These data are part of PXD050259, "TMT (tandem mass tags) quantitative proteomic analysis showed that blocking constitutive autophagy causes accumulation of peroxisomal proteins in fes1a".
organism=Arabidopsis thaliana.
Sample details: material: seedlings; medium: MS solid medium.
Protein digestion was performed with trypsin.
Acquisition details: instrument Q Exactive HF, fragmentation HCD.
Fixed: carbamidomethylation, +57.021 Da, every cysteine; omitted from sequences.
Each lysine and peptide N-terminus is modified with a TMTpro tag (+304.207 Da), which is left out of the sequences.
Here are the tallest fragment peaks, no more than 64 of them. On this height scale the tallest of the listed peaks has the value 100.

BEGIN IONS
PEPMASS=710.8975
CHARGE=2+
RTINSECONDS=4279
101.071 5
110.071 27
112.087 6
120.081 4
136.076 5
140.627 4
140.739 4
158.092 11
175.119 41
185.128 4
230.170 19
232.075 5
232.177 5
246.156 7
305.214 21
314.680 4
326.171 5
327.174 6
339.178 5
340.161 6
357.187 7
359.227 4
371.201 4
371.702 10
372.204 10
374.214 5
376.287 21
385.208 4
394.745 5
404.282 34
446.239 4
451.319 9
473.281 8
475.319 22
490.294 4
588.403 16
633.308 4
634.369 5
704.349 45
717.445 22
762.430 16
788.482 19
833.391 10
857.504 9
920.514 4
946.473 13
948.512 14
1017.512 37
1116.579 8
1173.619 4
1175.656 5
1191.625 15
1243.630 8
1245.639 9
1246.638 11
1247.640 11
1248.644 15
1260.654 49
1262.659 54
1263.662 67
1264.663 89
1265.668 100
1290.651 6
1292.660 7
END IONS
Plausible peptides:
1) VALEACVQAR, 99%
Mods: only the fixed ones; Formula: C54[13C]7H106N16[15N]2O18S; Theoretical neutral mass: 1419.7829 Da; Precursor mass error: -1.7 ppm; Share of listed intensity explained: 37%; Bond coverage: 9 of 9; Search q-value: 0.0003; Organism: Arabidopsis thaliana; Neutral mass: 1419.780 Da; Residues whose order the peaks leave open: none
Explained peaks:
175.12,y1 +R
246.16,y2 +A
374.21,y3 +Q
473.28,y4 +V
633.31,y5 +C
704.35,y6 +A
833.39,y7 +E
946.47,y8 +L
1017.51,y9 +A
404.28,b1 +V
475.32,b2 +A
588.40,b3 +L
717.45,b4 +E
788.48,b5 +A
948.51,b6 +C
158.09,y1-NH3
357.19,y3-NH3
376.29,a1
920.51,a6
385.21,internal-ALEA
101.07,imm(Q)
112.09,imm(R-NH3)
305.21,tag ion